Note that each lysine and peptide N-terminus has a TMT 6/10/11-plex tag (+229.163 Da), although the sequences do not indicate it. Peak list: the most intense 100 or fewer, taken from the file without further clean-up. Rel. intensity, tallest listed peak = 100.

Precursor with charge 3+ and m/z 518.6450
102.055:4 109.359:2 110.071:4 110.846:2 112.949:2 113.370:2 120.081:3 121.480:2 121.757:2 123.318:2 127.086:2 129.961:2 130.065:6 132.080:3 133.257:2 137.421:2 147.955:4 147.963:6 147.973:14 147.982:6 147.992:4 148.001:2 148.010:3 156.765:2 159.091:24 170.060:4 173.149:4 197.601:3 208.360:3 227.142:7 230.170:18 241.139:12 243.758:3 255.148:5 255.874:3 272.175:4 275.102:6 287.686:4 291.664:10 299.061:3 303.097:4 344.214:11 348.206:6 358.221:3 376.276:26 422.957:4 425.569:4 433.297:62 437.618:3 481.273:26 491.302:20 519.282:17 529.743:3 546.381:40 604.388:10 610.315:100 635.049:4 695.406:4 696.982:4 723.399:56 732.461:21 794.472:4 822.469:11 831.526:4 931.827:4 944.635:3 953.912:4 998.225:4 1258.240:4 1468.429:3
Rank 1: NHELVWLGK, probability 0.99
Modified residues: only the fixed ones; Theoretical neutral mass: 1552.9131 Da; Precursor error: +0.0 ppm; Matched intensity: 65%; Backbone bonds with an ion: 8 of 8; Measured neutral mass: 1552.913 Da
Annotation: Imm-E (102.055), Imm-H (110.071), Imm-W (159.091), intact tag (230.170), b2(2+) (241.139), b1 (344.214), y4-NH3(2+) (358.221), y1 (376.276), y2 (433.297), b2 (481.273), y3 (546.381), b3 (610.315), a4 (695.406), b4 (723.399), y4 (732.461), a5 (794.472), b5 (822.469), y5 (831.526)

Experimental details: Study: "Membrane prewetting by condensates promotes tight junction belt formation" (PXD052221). Organism of origin: Canis lupus familiaris. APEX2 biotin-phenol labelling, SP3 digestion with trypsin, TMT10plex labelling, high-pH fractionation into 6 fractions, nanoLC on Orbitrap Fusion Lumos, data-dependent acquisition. Sample details: strain: MDCK-II. Peptides were produced with trypsin as the protease. Analysis was carried out on Orbitrap Fusion Lumos.